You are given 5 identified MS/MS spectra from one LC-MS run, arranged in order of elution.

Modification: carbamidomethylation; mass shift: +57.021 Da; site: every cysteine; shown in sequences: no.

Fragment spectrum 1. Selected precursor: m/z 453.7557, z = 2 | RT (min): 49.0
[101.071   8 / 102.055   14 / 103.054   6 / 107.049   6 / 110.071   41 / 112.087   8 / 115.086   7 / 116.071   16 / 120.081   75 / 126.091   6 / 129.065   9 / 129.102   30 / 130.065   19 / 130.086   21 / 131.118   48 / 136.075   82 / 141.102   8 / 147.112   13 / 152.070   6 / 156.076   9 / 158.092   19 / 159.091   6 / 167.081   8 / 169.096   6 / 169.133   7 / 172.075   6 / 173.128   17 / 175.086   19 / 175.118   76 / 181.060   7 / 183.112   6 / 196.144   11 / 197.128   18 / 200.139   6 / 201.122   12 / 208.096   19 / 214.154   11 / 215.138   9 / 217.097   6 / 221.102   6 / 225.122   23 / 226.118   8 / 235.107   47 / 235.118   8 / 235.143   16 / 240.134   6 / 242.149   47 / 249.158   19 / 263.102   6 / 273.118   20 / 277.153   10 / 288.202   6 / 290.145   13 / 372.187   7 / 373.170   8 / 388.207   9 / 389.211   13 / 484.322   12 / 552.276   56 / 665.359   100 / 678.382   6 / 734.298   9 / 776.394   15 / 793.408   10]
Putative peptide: LQIYVDR, high
Mods: none; Formula: C41H67N11O12; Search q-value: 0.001
Interpreted peaks:
[101.071   8 = imm Q / 102.055   14 = none / 103.054   6 = none / 107.049   6 = none / 110.071   41 = none / 112.087   8 = imm R-NH3 / 115.086   7 = none / 116.071   16 = none / 120.081   75 = none / 126.091   6 = none / 129.065   9 = none / 129.102   30 = none / 130.065   19 = none / 130.086   21 = none / 131.118   48 = none / 136.075   82 = imm Y / 141.102   8 = none / 147.112   13 = none / 152.070   6 = none / 156.076   9 = none / 158.092   19 = y(1)-NH3 / 159.091   6 = none / 167.081   8 = none / 169.096   6 = none / 169.133   7 = none / 172.075   6 = none / 173.128   17 = none / 175.086   19 = none / 175.118   76 = y(1) / 181.060   7 = none / 183.112   6 = none / 196.144   11 = none / 197.128   18 = none / 200.139   6 = none / 201.122   12 = none / 208.096   19 = none / 214.154   11 = a(2) / 215.138   9 = none / 217.097   6 = none / 221.102   6 = none / 225.122   23 = b(2)-NH3 / 226.118   8 = none / 235.107   47 = none / 235.118   8 = none / 235.143   16 = none / 240.134   6 = none / 242.149   47 = b(2) / 249.158   19 = int. IY-CO / 263.102   6 = none / 273.118   20 = y(2)-NH3 / 277.153   10 = int. IY / 288.202   6 = none / 290.145   13 = y(2) / 372.187   7 = y(3)-NH3 / 373.170   8 = none / 388.207   9 = y(6)-H2O 2+ / 389.211   13 = y(3) / 484.322   12 = none / 552.276   56 = y(4) / 665.359   100 = y(5) / 678.382   6 = none / 734.298   9 = none / 776.394   15 = y(6)-NH3 / 793.408   10 = none]

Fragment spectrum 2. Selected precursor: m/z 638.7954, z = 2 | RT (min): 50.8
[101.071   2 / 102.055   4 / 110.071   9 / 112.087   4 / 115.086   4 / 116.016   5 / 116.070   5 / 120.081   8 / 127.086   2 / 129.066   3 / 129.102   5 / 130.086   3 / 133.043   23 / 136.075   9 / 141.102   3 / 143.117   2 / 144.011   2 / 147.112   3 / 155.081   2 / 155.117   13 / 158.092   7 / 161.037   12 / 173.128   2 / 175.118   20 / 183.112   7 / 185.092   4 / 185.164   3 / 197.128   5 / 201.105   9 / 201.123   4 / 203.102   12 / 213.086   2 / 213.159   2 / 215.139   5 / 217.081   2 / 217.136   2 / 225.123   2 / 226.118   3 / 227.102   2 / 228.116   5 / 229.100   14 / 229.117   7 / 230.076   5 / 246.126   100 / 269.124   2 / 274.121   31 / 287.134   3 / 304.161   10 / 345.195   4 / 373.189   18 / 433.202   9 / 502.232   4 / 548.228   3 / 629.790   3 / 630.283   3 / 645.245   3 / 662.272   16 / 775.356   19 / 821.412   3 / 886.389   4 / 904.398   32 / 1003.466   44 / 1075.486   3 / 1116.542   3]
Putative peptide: CLVEINDEER, high
Mods: only the fixed ones; Formula: C51H85N15O21S; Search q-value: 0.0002
Interpreted peaks:
[101.071   2 = none / 102.055   4 = imm E / 110.071   9 = none / 112.087   4 = imm R-NH3 / 115.086   4 = none / 116.016   5 = none / 116.070   5 = none / 120.081   8 = none / 127.086   2 = none / 129.066   3 = none / 129.102   5 = none / 130.086   3 = none / 133.043   23 = a(1) / 136.075   9 = none / 141.102   3 = none / 143.117   2 = none / 144.011   2 = none / 147.112   3 = none / 155.081   2 = none / 155.117   13 = none / 158.092   7 = y(1)-NH3 / 161.037   12 = none / 173.128   2 = none / 175.118   20 = y(1) / 183.112   7 = none / 185.092   4 = none / 185.164   3 = int. LV-CO / 197.128   5 = none / 201.105   9 = none / 201.123   4 = int. VE-CO / 203.102   12 = none / 213.086   2 = none / 213.159   2 = int. LV / 215.139   5 = none / 217.081   2 = none / 217.136   2 = none / 225.123   2 = none / 226.118   3 = none / 227.102   2 = none / 228.116   5 = none / 229.100   14 = none / 229.117   7 = int. VE / 230.076   5 = int. ND / 246.126   100 = a(2) / 269.124   2 = none / 274.121   31 = b(2) / 287.134   3 = y(2)-NH3 / 304.161   10 = y(2) / 345.195   4 = a(3) / 373.189   18 = b(3) / 433.202   9 = y(3) / 502.232   4 = b(4) / 548.228   3 = y(4) / 629.790   3 = precursor-H2O 2+ / 630.283   3 = precursor-NH3 2+ / 645.245   3 = y(5)-NH3 / 662.272   16 = y(5) / 775.356   19 = y(6) / 821.412   3 = none / 886.389   4 = y(7)-H2O / 904.398   32 = y(7) / 1003.466   44 = y(8) / 1075.486   3 = none / 1116.542   3 = y(9)]

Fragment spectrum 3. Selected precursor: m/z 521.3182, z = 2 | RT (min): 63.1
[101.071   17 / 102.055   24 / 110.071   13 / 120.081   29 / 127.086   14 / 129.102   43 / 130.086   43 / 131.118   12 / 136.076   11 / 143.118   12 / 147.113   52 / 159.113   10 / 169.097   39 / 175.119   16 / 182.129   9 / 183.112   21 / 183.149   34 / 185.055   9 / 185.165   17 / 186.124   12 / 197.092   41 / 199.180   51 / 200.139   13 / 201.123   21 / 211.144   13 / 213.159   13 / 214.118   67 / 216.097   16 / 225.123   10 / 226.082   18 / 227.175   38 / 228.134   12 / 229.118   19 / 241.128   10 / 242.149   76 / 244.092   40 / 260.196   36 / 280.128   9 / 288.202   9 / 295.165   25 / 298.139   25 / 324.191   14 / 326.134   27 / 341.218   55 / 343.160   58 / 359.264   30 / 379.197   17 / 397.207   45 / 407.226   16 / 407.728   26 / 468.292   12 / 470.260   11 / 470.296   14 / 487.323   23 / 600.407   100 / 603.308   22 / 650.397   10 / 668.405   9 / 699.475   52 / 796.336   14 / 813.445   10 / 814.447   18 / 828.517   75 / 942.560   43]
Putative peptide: VNEVLQVLK, high
Mods: none; Formula: C47H84N12O14; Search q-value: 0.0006
Interpreted peaks:
[101.071   17 = imm Q / 102.055   24 = imm E / 110.071   13 = none / 120.081   29 = none / 127.086   14 = none / 129.102   43 = y(1)-H2O / 130.086   43 = y(1)-NH3 / 131.118   12 = none / 136.076   11 = none / 143.118   12 = none / 147.113   52 = y(1) / 159.113   10 = none / 169.097   39 = none / 175.119   16 = none / 182.129   9 = none / 183.112   21 = none / 183.149   34 = none / 185.055   9 = none / 185.165   17 = none / 186.124   12 = a(2) / 197.092   41 = b(2)-NH3 / 199.180   51 = none / 200.139   13 = none / 201.123   21 = none / 211.144   13 = none / 213.159   13 = none / 214.118   67 = b(2) / 216.097   16 = none / 225.123   10 = none / 226.082   18 = none / 227.175   38 = none / 228.134   12 = none / 229.118   19 = none / 241.128   10 = none / 242.149   76 = none / 244.092   40 = none / 260.196   36 = y(2) / 280.128   9 = none / 288.202   9 = none / 295.165   25 = none / 298.139   25 = none / 324.191   14 = none / 326.134   27 = b(3)-NH3 / 341.218   55 = int. VLQ / 343.160   58 = b(3) / 359.264   30 = y(3) / 379.197   17 = none / 397.207   45 = none / 407.226   16 = none / 407.728   26 = none / 468.292   12 = none / 470.260   11 = int. EVLQ / 470.296   14 = y(4)-NH3 / 487.323   23 = y(4) / 600.407   100 = y(5) / 603.308   22 = none / 650.397   10 = none / 668.405   9 = none / 699.475   52 = y(6) / 796.336   14 = none / 813.445   10 = none / 814.447   18 = none / 828.517   75 = y(7) / 942.560   43 = y(8)]

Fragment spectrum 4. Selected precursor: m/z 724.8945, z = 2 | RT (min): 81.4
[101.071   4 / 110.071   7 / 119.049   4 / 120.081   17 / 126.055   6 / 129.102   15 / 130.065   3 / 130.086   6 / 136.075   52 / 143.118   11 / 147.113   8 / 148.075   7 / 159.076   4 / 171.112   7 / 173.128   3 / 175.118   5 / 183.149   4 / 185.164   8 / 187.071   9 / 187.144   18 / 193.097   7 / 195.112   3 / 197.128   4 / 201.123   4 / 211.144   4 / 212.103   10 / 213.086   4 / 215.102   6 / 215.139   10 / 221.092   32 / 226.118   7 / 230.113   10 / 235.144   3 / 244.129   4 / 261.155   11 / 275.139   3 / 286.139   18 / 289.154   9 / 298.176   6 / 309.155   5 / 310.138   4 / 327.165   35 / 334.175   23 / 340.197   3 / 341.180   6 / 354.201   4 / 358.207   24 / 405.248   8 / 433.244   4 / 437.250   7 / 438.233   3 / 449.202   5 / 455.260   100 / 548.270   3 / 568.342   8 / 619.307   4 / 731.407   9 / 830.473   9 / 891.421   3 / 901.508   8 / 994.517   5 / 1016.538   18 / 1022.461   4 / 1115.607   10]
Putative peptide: YGLVDAVYLPPNK, high
Mods: none; Formula: C69H105N15O19; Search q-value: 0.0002
Interpreted peaks:
[101.071   4 = none / 110.071   7 = none / 119.049   4 = none / 120.081   17 = none / 126.055   6 = none / 129.102   15 = y(1)-H2O / 130.065   3 = none / 130.086   6 = y(1)-NH3 / 136.075   52 = imm Y / 143.118   11 = int. GL-CO / 147.113   8 = y(1) / 148.075   7 = none / 159.076   4 = int. DA-CO / 171.112   7 = int. GL / 173.128   3 = none / 175.118   5 = none / 183.149   4 = int. LP-CO / 185.164   8 = none / 187.071   9 = int. DA / 187.144   18 = none / 193.097   7 = a(2) / 195.112   3 = int. PP / 197.128   4 = none / 201.123   4 = none / 211.144   4 = int. LP / 212.103   10 = int. PN / 213.086   4 = none / 215.102   6 = int. VD / 215.139   10 = none / 221.092   32 = b(2) / 226.118   7 = none / 230.113   10 = none / 235.144   3 = none / 244.129   4 = y(2)-NH3 / 261.155   11 = y(2) / 275.139   3 = none / 286.139   18 = int. VDA / 289.154   9 = none / 298.176   6 = none / 309.155   5 = int. PPN / 310.138   4 = none / 327.165   35 = none / 334.175   23 = b(3) / 340.197   3 = y(3)-H2O / 341.180   6 = y(3)-NH3 / 354.201   4 = none / 358.207   24 = y(3) / 405.248   8 = a(4) / 433.244   4 = b(4) / 437.250   7 = y(4)-H2O / 438.233   3 = y(4)-NH3 / 449.202   5 = int. DAVY / 455.260   100 = y(4) / 548.270   3 = b(5) / 568.342   8 = y(5) / 619.307   4 = b(6) / 731.407   9 = y(6) / 830.473   9 = y(7) / 891.421   3 = none / 901.508   8 = y(8) / 994.517   5 = b(9) / 1016.538   18 = y(9) / 1022.461   4 = none / 1115.607   10 = y(10)]

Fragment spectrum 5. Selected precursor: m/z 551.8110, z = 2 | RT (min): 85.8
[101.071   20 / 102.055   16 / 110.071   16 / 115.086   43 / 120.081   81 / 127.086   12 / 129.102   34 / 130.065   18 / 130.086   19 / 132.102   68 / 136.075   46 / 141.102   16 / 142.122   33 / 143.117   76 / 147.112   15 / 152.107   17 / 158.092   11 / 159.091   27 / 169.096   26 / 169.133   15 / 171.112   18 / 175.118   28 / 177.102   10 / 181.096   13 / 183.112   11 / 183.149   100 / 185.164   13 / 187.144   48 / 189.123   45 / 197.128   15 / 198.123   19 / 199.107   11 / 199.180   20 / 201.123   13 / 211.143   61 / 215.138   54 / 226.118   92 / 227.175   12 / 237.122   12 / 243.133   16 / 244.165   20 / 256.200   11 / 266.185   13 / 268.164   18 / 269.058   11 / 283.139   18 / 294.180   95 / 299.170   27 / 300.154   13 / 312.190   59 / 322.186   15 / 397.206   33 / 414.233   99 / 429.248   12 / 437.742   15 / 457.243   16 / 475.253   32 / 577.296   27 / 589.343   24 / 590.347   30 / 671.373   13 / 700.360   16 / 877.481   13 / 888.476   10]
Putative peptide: LEGLLDAFPK, fairly high
Mods: none; Formula: C52H83N11O15; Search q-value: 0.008
Interpreted peaks:
[101.071   20 = none / 102.055   16 = imm E / 110.071   16 = none / 115.086   43 = none / 120.081   81 = imm F / 127.086   12 = none / 129.102   34 = y(1)-H2O / 130.065   18 = none / 130.086   19 = y(1)-NH3 / 132.102   68 = none / 136.075   46 = none / 141.102   16 = none / 142.122   33 = none / 143.117   76 = none / 147.112   15 = y(1) / 152.107   17 = none / 158.092   11 = none / 159.091   27 = none / 169.096   26 = none / 169.133   15 = none / 171.112   18 = none / 175.118   28 = none / 177.102   10 = none / 181.096   13 = none / 183.112   11 = none / 183.149   100 = none / 185.164   13 = none / 187.144   48 = none / 189.123   45 = none / 197.128   15 = none / 198.123   19 = none / 199.107   11 = none / 199.180   20 = none / 201.123   13 = none / 211.143   61 = none / 215.138   54 = a(2) / 226.118   92 = none / 227.175   12 = none / 237.122   12 = none / 243.133   16 = b(2) / 244.165   20 = y(2) / 256.200   11 = none / 266.185   13 = none / 268.164   18 = none / 269.058   11 = none / 283.139   18 = none / 294.180   95 = none / 299.170   27 = none / 300.154   13 = b(3) / 312.190   59 = none / 322.186   15 = none / 397.206   33 = none / 414.233   99 = none / 429.248   12 = none / 437.742   15 = none / 457.243   16 = none / 475.253   32 = none / 577.296   27 = y(5) / 589.343   24 = none / 590.347   30 = none / 671.373   13 = none / 700.360   16 = none / 877.481   13 = none / 888.476   10 = none]

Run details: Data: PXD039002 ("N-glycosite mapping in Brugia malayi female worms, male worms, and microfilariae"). The biological material was derived from Brugia malayi. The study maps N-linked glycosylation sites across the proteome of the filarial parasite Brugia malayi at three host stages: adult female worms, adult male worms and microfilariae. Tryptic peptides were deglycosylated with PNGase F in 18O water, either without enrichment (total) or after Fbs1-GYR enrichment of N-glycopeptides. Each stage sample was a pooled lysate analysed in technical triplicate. Sample conditions: material: microfilariae; time: microfilariae; treatment: PNGase F deglycosylation in 18O water; extract: total tryptic peptides (no enrichment). The protease used was trypsin. Precursors were fragmented using HCD; instrument: Q Exactive.